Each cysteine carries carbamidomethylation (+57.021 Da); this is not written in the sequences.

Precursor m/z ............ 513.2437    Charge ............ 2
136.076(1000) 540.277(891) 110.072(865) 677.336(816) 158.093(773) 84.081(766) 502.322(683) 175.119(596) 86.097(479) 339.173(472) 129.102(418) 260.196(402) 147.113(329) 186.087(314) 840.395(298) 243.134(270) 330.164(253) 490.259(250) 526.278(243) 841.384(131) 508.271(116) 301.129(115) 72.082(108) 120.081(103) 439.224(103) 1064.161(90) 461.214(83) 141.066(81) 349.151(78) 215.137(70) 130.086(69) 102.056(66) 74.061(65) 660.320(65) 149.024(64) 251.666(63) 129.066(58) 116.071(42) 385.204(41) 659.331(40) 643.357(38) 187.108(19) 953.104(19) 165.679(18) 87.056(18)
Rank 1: NAYHTTYR 0.99
Modified residues: none; Mass error: +0.2 ppm; Backbone bonds with an ion: 4 of 7; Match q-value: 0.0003; Order taken from the database: N1-A2, T5-Y7
Peak assignments: y1 175.12, y4 540.28, y5 677.34, y5 2+ 339.17, y6 840.40, b2 186.09, b3 349.15, y5-H2O 659.33, y5-H2O 2+ 330.16, a1 87.06, a2 158.09, YH internal 301.13, immonium T 74.06, immonium H 110.07, immonium Y 136.08

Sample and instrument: Sample origin: Arabidopsis thaliana. Recorded for this sample: strain: Col-0; material: roots; treatment: naphthyl acetic acid; dose: 5 µM; time: 3 days after treatment (17 days growth); medium: 0.3x Murashige and Skoog, 1% sucrose, liquid; extract: anti-GFP co-immunoprecipitation of crosslinked microsomes. Digest: trypsin. Instrument | Q Exactive.